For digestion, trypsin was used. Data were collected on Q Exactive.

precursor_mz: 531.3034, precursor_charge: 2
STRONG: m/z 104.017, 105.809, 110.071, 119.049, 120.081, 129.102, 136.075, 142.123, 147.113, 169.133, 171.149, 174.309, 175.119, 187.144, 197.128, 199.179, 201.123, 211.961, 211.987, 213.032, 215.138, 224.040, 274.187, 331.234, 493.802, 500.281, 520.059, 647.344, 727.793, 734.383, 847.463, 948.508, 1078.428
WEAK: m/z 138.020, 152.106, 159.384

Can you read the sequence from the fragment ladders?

The precursor has m/z 531.3034 and charge 2+, which gives a neutral mass of 1060.592 Da.

y ladder from the C-terminus, baseline water + proton = 19.018:
y1 175.119: +156.101 = R
y2 274.187: +99.068 = V
y4 500.281: +226.094 = possibly E + P (order not shown)
y5 647.344: +147.063 = F
y6 734.383: +87.039 = S
y7 847.463: +113.080 = L/I
y8 948.508: +101.045 = T
How far from the last y ion to MH+? 113.09 = L/I

Putting the steps together: LTLSF(226.094 Da)VR. This is not a full sequence. Mass does not tell L from I, so L stands for either.

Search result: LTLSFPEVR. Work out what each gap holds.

226.094 = PE (calculated 226.095)
Peptide mass: 1060.592 Da (calculated).

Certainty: near certain, 99%
Explained peaks: 120.081 imm. F, 175.119 y1, 187.144 a2, 197.128 b2-H2O, 201.123 internal-LS, 215.138 b2, 274.187 y2, 500.281 y4, 647.344 y5, 734.383 y6, 847.463 y7, 948.508 y8